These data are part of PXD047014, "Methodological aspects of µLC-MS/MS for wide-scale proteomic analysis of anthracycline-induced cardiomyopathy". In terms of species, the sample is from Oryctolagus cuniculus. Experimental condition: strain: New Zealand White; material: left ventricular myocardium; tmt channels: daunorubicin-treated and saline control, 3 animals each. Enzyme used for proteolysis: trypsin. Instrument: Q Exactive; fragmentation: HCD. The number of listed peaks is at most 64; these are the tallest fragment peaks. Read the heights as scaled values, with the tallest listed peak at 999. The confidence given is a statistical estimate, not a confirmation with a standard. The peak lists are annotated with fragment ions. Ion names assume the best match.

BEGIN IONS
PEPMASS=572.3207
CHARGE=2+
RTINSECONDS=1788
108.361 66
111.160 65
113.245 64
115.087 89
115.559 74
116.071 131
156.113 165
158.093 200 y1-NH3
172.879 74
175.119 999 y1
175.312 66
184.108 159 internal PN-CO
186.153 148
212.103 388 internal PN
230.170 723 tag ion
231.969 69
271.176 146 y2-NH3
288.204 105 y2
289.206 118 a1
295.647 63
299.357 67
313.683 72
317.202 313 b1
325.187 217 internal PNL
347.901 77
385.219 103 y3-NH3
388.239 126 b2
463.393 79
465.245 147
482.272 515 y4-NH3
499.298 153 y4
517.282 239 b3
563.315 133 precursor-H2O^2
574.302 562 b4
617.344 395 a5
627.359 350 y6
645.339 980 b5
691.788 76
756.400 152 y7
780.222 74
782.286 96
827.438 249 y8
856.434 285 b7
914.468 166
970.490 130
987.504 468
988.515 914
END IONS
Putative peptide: (tmt)-SAEGAPNLR
Chance of being right: 0.99
Other possibilities: none in contention
Modifications: a TMT 6/10/11-plex tag on the N-terminus | Monoisotopic mass: 1142.6247 Da | Share of listed intensity explained: 69% | Bonds covered: 7 of 8 | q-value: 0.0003 | Protein: Latent-transforming growth factor beta-binding protein 2 (LTBP2, G1T6Q0) | Protein positions: 236-244 | Species: Oryctolagus cuniculus | Neutral mass: 1142.627 Da | Stretches of unproven order: P6-N7